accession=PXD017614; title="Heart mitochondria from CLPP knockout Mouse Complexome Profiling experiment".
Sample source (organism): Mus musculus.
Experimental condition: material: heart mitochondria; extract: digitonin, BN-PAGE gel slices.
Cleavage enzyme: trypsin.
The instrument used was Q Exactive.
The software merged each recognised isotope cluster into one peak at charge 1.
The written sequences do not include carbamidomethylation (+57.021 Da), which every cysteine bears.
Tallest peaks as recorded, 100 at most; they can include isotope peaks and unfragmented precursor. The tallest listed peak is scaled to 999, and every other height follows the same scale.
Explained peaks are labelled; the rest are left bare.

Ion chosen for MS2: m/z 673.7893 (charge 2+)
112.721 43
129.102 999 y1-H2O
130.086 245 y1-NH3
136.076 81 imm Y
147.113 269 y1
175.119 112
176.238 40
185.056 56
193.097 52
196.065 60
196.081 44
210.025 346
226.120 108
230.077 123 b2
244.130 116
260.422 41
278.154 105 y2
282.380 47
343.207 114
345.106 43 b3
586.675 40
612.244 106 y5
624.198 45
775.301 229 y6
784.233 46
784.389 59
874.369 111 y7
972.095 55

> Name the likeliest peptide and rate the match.
  DNDKVYSCSMK, very strong